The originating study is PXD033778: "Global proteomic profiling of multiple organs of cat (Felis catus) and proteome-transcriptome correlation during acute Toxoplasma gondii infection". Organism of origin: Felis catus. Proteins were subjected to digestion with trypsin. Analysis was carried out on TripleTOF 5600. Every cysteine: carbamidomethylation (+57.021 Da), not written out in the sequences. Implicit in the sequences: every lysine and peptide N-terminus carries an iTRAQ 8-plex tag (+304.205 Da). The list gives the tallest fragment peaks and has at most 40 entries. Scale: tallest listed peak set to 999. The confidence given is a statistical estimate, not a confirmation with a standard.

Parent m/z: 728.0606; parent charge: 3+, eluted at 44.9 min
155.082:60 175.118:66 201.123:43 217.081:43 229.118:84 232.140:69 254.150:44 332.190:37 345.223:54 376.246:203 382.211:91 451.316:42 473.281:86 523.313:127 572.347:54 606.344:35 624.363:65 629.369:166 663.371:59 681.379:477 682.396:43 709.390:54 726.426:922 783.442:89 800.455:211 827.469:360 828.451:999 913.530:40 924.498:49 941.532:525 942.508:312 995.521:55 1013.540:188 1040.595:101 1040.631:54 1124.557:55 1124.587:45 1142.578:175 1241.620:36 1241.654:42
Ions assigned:
175.118	y1 +R
232.140	y2 +G
345.223	y3 +I
473.281	y4 +Q
572.347	y5 +V
629.369	y6 +G
726.426	y7 +P
827.469	y8 +T
942.508	y9 +D
1013.540	y10 +A
1142.578	y11 +E
1241.654	y12 +V
376.246	b1 +A
523.313	b2 +F
624.363	b3 +T
681.379	b4 +G
828.451	b5 +F
941.532	b6 +I
1040.595	b7 +V
709.390	y7-NH3
924.498	y9-H2O
995.521	y10-H2O
1124.557	y11-H2O
606.344	b3-H2O
663.371	b4-H2O
800.455	a5
155.082	internal PG
201.123	internal VE-CO
217.081	internal DT
229.118	internal VE
254.150	internal PGV
Proposed peptide: AFTGFIVEADTPGVQIGR [99%]
PTMs: only the fixed ones
Calculated mass: 2181.1737 Da
Matched intensity: 92%
Bonds covered: 17 of 17
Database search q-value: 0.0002
Source protein: Medium-chain specific acyl-CoA dehydrogenase, mitochondrial (ALDH1A3, A0ABI7Y1A1)
Protein's organism: Felis catus
Stretches of unproven order: none